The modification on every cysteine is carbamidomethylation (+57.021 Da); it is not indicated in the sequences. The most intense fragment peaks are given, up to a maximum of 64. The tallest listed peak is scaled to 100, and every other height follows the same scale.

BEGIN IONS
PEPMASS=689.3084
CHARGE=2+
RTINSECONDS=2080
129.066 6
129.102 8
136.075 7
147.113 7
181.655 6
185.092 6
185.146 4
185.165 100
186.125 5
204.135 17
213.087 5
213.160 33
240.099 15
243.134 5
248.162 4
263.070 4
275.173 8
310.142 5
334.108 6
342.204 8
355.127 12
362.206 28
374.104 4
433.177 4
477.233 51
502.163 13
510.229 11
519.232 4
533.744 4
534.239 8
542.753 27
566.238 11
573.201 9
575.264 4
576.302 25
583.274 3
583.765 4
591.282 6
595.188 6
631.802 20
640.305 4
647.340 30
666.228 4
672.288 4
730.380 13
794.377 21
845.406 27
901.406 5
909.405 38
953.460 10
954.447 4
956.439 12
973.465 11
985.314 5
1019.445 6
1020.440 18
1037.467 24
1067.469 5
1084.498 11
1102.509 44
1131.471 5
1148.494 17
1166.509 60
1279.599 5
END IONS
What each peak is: 147.113 y1 | 248.162 y2 | 591.282 y5 | 953.460 y8 | 477.233 y8^2 | 583.274 y10^2 | 631.802 y11^2 | 213.087 b2 | 310.142 b3 | 129.102 y1-H2O | 185.092 a2
Candidate: DPPDPHQPDMTK (prob. 0.75)

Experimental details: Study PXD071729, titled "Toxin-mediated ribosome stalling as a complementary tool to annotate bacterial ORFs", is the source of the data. Sample organism: Mycobacterium tuberculosis H37Rv. Enzyme used for proteolysis: trypsin. The instrument in this experiment was Orbitrap Eclipse.